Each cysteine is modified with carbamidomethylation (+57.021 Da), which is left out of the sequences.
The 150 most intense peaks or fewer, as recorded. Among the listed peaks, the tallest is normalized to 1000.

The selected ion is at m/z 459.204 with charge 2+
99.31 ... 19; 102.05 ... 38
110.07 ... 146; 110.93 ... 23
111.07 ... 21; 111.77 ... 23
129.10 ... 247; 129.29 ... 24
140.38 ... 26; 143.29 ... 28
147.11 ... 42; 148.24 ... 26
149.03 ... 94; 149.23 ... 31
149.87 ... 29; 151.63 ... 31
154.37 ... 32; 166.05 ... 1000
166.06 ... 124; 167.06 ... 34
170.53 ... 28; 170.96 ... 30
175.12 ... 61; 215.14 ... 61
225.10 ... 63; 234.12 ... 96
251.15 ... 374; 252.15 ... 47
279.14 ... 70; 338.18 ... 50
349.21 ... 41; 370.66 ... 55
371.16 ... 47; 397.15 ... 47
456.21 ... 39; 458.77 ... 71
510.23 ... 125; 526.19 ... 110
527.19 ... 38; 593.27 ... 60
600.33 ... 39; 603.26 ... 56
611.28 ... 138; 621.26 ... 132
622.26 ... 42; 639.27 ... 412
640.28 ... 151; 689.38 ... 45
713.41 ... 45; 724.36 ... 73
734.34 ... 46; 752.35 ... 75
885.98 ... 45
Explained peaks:
mz,ion
102.05,immonium E
110.07,immonium H
111.07,immonium H M+1
166.05,y1
167.06,y1 M+1
215.14,y2-CH4SO
225.10,internal-HS
251.15,b2
252.15,b2 M+1
279.14,y2
338.18,b3
397.15,internal-HSGD
510.23,b5
603.26,y6-CH4SO
611.28,a6
621.26,b6-H2O
622.26,b6-H2O M+1
639.27,b6
640.28,b6 M+1
724.36,a7
734.34,b7-H2O
752.35,b7
Likeliest peptide: IHSGDEIM[Oxidation], very high, 99%
Theoretical neutral mass: 916.3960 Da; Share of listed intensity explained: 66%; Protein match: ATPase AAA-2 domain protein (Fjoh_2583, A5FGR7); Specificity: one end was not made by the enzyme; Residues whose order the peaks leave open: I1-H2, G4-D5

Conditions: Organism(s): Flavobacterium johnsoniae UW101. Recorded for this sample: strain: UW101; extract: SDS-PAGE gel bands, trypsin digest. Enzyme used for proteolysis: trypsin. Instrument of acquisition: Orbitrap Fusion Lumos.